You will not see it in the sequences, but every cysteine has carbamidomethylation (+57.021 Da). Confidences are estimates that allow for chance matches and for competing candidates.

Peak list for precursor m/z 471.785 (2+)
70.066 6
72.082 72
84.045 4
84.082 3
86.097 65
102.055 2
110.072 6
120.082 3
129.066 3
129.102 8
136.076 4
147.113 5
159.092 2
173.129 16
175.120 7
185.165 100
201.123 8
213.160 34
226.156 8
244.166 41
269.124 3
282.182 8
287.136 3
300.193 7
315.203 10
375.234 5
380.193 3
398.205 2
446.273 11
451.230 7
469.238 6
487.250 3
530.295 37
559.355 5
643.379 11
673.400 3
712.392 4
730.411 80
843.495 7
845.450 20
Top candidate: VLSIGGTAPK
Estimated confidence: 0.99
Chemical formula: C42H75N11O13; Cleavages seen: 7 of 9; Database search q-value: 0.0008
Ion assignments: y1 at 147.113, y2 at 244.166, y3 at 315.203, y6 at 530.295, y7 at 643.379, y8 at 730.411, y9 at 843.495, b2 at 213.160, b3 at 300.193, y1-H2O at 129.102, y2-H2O at 226.156, b3-H2O at 282.182, a2 at 185.165, internal-LS-CO at 173.129, internal-LS at 201.123, internal-GGTA at 287.136, imm P at 70.066, imm V at 72.082, imm K-NH3 at 84.082, imm L/I at 86.097

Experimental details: The sample was taken from Sordaria macrospora. Sample conditions: material: mycelium; medium: Sordaria Westergaard's medium with 50 nM biotin and 40 mg/L arginine; time: 4 days growth; treatment: biotin boost 10 µM, 30 min; extract: biotin affinity purification (Strep-Tactin). Protease: trypsin. The data come from Q Exactive HF. Fragment m/z values are singly charged equivalents where a charge could be assigned, and as recorded otherwise.